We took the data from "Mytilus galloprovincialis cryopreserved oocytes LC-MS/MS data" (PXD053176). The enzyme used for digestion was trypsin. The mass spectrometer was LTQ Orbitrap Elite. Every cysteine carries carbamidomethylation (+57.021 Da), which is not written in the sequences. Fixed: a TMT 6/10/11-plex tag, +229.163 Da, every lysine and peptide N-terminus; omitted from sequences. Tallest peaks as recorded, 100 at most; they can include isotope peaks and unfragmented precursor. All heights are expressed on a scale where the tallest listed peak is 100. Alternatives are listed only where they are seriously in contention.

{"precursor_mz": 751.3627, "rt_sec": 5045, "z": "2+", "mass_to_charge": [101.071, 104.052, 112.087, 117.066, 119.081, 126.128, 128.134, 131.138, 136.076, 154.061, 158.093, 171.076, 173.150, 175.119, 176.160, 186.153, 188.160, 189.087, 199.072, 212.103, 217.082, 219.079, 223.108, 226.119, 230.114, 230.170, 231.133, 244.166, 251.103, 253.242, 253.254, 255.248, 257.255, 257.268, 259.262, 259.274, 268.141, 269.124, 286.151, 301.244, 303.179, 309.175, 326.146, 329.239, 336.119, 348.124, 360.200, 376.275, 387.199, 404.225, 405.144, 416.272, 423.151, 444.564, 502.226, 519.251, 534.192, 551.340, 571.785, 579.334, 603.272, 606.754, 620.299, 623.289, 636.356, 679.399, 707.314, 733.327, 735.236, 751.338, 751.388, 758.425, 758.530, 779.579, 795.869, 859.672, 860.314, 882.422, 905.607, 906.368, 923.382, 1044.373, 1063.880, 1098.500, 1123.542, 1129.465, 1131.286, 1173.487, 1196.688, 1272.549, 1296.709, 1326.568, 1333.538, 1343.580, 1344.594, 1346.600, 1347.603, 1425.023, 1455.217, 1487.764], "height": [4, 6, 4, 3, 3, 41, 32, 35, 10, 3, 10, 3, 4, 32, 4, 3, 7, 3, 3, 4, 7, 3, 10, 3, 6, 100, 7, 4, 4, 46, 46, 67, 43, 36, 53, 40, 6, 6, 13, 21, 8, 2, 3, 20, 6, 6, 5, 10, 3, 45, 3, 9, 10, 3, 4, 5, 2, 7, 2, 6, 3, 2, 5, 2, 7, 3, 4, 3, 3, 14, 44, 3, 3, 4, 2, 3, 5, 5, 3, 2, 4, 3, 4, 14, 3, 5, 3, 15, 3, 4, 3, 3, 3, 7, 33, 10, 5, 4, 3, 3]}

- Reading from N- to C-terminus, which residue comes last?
  R, that is, arginine.

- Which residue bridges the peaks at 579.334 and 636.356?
  The distance between the peaks is 57.022, which fits the residue mass of glycine (G), 57.021.

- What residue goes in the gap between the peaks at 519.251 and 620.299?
  The gap comes to 101.048. The residue that fits is threonine (T), residue mass 101.048.

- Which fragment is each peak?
  101.07 imm Q; 104.05 imm M; 112.09 imm R-17; 126.13 tag reporter; 128.13 tag reporter; 131.14 tag reporter; 136.08 imm Y; 158.09 y1-17; 175.12 y1; 230.17 intact tag; 286.15 y2-17; 301.24 a1; 303.18 y2; 329.24 b1; 336.12 int. YGD; 348.12 int. DMT; 387.20 y3-17; 404.23 y3; 405.14 int. GDMT; 416.27 b2; 423.15 int. SYGD; 502.23 y4-17; 519.25 y4; 551.34 a3; 579.33 b3; 603.27 y5-17; 620.30 y5; 636.36 b4; 733.33 y6-18; 882.42 b6; 906.37 y8-17; 923.38 y8; 1098.50 b8; 1173.49 y10

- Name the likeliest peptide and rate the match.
  1. VSYGDMTDTQR, almost certain

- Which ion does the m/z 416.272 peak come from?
  You are looking at b2 at m/z 416.272, which corresponds to the first 2 residues (VS), charge 1+.